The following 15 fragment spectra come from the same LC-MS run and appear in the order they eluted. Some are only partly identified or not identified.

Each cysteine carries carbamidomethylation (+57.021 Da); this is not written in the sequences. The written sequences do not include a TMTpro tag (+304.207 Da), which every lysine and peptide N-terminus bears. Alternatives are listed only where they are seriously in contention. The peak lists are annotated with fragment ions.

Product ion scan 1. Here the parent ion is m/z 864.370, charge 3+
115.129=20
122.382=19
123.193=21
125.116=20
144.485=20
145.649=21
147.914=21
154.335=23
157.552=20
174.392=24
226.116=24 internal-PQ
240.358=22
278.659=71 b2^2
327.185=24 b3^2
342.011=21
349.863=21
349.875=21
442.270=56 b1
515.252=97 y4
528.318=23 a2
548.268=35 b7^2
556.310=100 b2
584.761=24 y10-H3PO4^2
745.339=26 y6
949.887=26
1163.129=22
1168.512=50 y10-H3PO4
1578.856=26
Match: HNPPSEETEPQT[+79.9663]DTEPNER
Confidence: good
PTMs: phosphorylation on T12; Explained intensity: 59%; Backbone bonds with an ion: 6 of 18; Taxon: Homo sapiens; Precursor neutral mass: 2590.088 Da

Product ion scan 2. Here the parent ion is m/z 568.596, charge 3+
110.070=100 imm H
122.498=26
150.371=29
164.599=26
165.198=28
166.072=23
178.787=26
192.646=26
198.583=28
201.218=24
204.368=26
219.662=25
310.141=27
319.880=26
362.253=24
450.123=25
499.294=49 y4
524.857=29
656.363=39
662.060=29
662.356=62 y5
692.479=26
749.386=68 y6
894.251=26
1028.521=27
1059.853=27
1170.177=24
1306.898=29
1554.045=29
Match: M[+15.9949]AS[+79.9663]QHSYPLNR
Confidence: good
PTMs: oxidation on M1 and phosphorylation on S3; Explained intensity: 29%; Backbone bonds with an ion: 3 of 10; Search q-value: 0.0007; Taxon: Homo sapiens; Precursor neutral mass: 1702.766 Da

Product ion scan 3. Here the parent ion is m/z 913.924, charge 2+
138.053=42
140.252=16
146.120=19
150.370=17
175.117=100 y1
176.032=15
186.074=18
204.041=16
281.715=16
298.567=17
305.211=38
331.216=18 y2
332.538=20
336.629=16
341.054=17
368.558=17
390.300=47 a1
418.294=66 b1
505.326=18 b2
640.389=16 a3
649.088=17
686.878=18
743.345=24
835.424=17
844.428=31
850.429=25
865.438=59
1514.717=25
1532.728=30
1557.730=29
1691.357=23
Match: ISYQSSS[+79.9663]TEERR
Confidence: speculative
Also possible: ISYQS[+79.9663]SSTEERR - speculative; ISYQSSST[+79.9663]EERR - speculative; ISYQSS[+79.9663]STEERR - speculative
Too few site-determining ions to place the modification firmly.
Precursor neutral mass: 1825.833 Da

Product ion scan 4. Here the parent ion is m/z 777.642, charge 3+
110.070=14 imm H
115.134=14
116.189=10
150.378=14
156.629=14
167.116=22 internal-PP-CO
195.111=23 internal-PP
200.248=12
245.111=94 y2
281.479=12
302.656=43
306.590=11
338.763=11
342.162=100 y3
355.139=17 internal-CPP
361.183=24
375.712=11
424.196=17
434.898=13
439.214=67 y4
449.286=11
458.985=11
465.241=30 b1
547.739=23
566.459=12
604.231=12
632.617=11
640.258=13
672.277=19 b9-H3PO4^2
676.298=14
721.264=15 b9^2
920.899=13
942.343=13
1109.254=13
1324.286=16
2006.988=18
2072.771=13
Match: CPSS[+79.9663]CPHACPPPCPPPE
Confidence: tentative
Also possible: CPS[+79.9663]SCPHACPPPCPPPE - tentative
Too few site-determining ions to place the modification firmly.
Taxon: Homo sapiens; Precursor neutral mass: 2329.904 Da

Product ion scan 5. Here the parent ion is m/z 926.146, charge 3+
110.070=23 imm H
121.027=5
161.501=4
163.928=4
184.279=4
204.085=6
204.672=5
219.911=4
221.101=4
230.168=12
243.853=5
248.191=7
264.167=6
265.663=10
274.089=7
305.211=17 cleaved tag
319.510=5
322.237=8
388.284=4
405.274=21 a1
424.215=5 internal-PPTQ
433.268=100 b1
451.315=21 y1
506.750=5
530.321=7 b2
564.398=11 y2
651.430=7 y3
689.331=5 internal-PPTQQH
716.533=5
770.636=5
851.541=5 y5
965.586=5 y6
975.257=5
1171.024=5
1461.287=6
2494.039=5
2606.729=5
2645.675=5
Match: QPPPPTQQHS[+79.9663]ITDNSLSLK
Confidence: tentative
Also possible: QPPPPT[+79.9663]QQHSITDNSLSLK - speculative; QPPPPTQQHSIT[+79.9663]DNSLSLK - speculative
Too few site-determining ions to place the modification firmly.
Precursor neutral mass: 2775.416 Da

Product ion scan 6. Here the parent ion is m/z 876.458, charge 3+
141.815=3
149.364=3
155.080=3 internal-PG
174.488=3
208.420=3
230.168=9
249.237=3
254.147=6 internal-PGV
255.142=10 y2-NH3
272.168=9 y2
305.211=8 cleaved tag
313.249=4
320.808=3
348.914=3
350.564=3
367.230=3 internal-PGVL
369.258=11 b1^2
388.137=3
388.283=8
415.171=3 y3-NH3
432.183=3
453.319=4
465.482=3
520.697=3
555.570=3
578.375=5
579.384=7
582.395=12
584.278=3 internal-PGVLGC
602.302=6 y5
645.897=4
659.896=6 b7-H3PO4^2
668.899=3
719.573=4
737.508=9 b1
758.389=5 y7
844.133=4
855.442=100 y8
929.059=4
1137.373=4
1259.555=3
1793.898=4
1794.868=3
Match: KPVS[+79.9663]TTNLQDPGVLGCPR
Confidence: speculative
Also possible: KPVSTT[+79.9663]NLQDPGVLGCPR - speculative; KPVST[+79.9663]TNLQDPGVLGCPR - speculative
Too few site-determining ions to place the modification firmly.
Taxon: Homo sapiens; Precursor neutral mass: 2626.352 Da

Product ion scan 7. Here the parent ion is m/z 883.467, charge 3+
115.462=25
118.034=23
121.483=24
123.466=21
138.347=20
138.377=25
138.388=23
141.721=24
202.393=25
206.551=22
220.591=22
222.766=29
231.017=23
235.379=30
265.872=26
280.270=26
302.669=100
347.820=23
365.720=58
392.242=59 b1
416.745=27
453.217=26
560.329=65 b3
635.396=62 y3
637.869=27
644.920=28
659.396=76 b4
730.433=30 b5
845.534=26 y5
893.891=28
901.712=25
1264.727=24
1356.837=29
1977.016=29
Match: SPAVATSTAAPPPPSS[+79.9663]PLPSK
Confidence: speculative
Also possible: SPAVAT[+79.9663]STAAPPPPSSPLPSK - speculative; SPAVATS[+79.9663]TAAPPPPSSPLPSK - speculative; SPAVATST[+79.9663]AAPPPPSSPLPSK - speculative
Too few site-determining ions to place the modification firmly.
Taxon: Homo sapiens; Precursor neutral mass: 2647.379 Da

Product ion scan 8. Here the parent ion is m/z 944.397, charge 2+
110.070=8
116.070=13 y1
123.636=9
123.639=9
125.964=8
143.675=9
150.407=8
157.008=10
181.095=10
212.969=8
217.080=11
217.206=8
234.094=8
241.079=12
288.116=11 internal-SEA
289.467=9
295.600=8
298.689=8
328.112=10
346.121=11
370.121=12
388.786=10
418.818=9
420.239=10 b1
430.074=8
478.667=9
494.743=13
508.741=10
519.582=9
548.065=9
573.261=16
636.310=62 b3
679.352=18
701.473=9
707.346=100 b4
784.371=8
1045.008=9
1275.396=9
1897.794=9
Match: DSEAPT[+79.9663]EEESEALP
Confidence: fair
Also possible: DSEAPTEEES[+79.9663]EALP - speculative
Too few site-determining ions to place the modification firmly.
Taxon: Homo sapiens; Precursor neutral mass: 1886.779 Da

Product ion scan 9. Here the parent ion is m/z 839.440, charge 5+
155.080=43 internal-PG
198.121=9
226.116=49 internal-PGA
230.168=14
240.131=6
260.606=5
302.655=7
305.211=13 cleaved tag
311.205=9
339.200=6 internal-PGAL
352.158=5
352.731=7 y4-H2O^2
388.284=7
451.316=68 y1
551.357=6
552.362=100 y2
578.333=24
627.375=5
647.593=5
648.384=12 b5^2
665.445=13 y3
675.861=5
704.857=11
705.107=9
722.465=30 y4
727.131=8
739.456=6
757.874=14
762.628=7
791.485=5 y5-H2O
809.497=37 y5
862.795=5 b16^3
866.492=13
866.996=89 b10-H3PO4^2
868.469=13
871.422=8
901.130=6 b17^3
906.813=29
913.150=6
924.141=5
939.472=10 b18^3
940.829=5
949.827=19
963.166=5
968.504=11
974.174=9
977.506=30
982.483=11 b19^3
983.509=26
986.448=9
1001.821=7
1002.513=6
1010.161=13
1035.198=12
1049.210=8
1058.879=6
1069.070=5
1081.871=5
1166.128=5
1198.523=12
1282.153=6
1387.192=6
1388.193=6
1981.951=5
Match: KLCERPLASS[+79.9663]PPRLYEDDETPGALSGLTK
Confidence: fair
Also possible: KLCERPLAS[+79.9663]SPPRLYEDDETPGALSGLTK - speculative
Too few site-determining ions to place the modification firmly.
Taxon: Homo sapiens; Precursor neutral mass: 4192.164 Da

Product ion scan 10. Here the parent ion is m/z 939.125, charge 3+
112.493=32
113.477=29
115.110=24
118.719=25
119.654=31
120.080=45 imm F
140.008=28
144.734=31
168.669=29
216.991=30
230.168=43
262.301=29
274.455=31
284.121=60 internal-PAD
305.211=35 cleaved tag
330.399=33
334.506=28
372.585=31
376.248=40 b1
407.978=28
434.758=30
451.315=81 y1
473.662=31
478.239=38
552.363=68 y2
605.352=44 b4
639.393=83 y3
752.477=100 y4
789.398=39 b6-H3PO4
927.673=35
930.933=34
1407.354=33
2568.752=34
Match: AASADS[+79.9663]TTEGTPADGFTVLSTK
Confidence: tentative
Also possible: AASADSTTEGT[+79.9663]PADGFTVLSTK - speculative; AASADST[+79.9663]TEGTPADGFTVLSTK - speculative; AASADSTT[+79.9663]EGTPADGFTVLSTK - speculative
Too few site-determining ions to place the modification firmly.
Taxon: Homo sapiens; Precursor neutral mass: 2814.353 Da

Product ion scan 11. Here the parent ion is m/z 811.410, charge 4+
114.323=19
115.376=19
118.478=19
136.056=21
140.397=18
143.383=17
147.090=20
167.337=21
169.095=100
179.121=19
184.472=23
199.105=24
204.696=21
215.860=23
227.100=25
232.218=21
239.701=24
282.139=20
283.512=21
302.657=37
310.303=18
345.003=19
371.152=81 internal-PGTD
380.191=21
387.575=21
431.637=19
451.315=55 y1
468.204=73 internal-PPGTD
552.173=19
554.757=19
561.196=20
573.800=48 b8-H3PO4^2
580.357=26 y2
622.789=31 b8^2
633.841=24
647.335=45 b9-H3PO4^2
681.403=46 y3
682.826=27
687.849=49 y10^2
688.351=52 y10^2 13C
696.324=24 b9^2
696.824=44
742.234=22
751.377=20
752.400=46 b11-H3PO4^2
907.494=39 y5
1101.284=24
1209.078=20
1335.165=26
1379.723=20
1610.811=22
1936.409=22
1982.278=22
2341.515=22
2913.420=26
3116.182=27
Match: LTRES[+79.9663]GTDFPIPAVPPGTDPETEK
Confidence: tentative
Also possible: LTRESGT[+79.9663]DFPIPAVPPGTDPETEK - speculative; LT[+79.9663]RESGTDFPIPAVPPGTDPETEK - speculative
Too few site-determining ions to place the modification firmly.
Taxon: Homo sapiens; Precursor neutral mass: 3241.611 Da

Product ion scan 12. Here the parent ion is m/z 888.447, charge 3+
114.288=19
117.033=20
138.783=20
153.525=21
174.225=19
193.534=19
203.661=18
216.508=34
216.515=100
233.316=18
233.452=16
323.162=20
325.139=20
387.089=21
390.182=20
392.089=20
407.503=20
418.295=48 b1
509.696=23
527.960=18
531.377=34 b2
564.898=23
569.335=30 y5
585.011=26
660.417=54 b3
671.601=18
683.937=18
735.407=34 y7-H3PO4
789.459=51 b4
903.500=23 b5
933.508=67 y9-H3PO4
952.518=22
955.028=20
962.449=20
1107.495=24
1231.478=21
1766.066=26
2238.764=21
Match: LLEENETEAVTVPTPS[+79.9663]PTPVR
Confidence: good
PTMs: phosphorylation on S16; Explained intensity: 33%; Backbone bonds with an ion: 6 of 20; Taxon: Homo sapiens; Precursor neutral mass: 2662.319 Da

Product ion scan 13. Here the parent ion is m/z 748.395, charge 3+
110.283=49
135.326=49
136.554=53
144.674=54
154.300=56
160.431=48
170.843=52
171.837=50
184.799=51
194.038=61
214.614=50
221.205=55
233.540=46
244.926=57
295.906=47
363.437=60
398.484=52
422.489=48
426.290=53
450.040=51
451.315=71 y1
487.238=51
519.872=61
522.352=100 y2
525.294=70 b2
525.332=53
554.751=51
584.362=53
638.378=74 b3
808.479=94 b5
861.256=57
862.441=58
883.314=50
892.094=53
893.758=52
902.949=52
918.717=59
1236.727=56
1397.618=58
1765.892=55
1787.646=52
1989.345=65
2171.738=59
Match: GYLLGINLGEGSY[+79.9663]AK
Confidence: tentative
Also possible: GYLLGINLGEGS[+79.9663]YAK - speculative
Too few site-determining ions to place the modification firmly.
Taxon: Homo sapiens; Precursor neutral mass: 2242.163 Da

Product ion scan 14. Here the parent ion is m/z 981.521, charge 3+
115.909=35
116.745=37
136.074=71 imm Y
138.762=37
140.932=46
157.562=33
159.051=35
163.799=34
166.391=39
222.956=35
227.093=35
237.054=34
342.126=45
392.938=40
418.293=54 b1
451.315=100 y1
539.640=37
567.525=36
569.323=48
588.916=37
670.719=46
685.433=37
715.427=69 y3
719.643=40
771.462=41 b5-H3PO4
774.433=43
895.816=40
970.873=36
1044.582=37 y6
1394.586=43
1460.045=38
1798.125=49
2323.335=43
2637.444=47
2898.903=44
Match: LGQS[+79.9663]VTTIPTVGFNVETVTYK
Confidence: fair
Also possible: LGQSVT[+79.9663]TIPTVGFNVETVTYK - speculative; LGQSVTT[+79.9663]IPTVGFNVETVTYK - speculative
Too few site-determining ions to place the modification firmly.
Taxon: Homo sapiens; Precursor neutral mass: 2941.541 Da

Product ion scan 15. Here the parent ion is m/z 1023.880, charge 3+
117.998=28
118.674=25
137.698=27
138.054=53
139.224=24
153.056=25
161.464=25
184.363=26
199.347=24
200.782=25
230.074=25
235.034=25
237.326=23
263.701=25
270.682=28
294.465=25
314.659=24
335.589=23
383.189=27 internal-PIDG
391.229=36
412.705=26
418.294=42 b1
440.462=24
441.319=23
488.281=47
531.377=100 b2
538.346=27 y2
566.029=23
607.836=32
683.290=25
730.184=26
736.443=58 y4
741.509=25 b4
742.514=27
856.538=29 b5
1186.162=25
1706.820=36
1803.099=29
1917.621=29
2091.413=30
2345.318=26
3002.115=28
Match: LLPIDGANDLFFQPPPLT[+79.9663]PTSK
Confidence: good
PTMs: phosphorylation on T18; Explained intensity: 24%; Backbone bonds with an ion: 6 of 21; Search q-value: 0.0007; Taxon: Homo sapiens; Precursor neutral mass: 3068.618 Da

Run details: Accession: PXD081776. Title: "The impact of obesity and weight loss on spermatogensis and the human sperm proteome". The sample was obtained from Homo sapiens. The digesting enzyme was trypsin. Note that the data were acquired on Q Exactive with HCD fragmentation.